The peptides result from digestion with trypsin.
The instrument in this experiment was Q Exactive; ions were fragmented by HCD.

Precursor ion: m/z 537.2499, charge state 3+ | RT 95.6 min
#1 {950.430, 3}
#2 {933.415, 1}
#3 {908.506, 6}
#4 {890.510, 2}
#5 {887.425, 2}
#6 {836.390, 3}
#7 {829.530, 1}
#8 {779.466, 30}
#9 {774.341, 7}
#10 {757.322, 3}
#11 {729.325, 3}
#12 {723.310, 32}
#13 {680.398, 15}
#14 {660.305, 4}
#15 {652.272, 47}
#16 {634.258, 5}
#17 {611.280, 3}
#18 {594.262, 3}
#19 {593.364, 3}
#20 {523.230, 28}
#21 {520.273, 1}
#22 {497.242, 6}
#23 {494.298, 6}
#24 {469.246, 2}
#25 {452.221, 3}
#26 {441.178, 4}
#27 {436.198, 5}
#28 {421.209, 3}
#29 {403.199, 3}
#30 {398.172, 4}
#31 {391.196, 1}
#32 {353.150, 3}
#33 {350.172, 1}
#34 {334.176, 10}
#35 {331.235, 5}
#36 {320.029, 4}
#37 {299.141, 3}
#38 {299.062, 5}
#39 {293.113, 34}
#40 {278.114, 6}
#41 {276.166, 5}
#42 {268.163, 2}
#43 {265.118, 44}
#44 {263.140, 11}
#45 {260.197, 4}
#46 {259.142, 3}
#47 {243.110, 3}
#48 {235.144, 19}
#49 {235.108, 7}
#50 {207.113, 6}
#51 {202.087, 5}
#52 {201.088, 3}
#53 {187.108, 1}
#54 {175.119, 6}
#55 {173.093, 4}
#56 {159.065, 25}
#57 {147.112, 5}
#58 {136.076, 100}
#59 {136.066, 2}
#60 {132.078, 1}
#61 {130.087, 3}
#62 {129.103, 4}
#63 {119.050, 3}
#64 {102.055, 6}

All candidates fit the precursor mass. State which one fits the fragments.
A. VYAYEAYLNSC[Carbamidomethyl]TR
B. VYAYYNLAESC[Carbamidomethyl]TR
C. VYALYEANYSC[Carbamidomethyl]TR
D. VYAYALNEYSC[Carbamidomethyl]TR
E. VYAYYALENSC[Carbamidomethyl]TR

The answer is VYAYYNLAESC[Carbamidomethyl]TR, option B.

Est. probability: 99%
Fragment matches: {"102.06": "immonium E", "136.08": "immonium Y", "173.09": "AE-CO internal", "175.12": "y1", "201.09": "AE internal", "207.11": "YA-CO internal", "235.11": "YA internal", "235.14": "a2", "259.14": "y2-NH3", "263.14": "b2", "276.17": "y2", "278.11": "YN internal", "334.18": "b3", "353.15": "y6-H2O++", "391.20": "YNL internal", "398.17": "YAY internal", "436.20": "y3", "441.18": "YYN internal", "469.25": "a4", "497.24": "b4", "523.23": "y4", "634.26": "y5-H2O", "652.27": "y5", "660.31": "b5", "723.31": "y6", "757.32": "b6-NH3", "774.34": "b6", "836.39": "y7", "887.43": "b7", "933.42": "y8-NH3", "950.43": "y8"}
Likely also present: YEVSVYALK, 2+, precursor 536.29. Ions: y1 147.11, y2 260.20, b2 293.11, y3 331.24, y4 494.30, y5 593.36, y6 680.40, y7 779.47, y8 908.51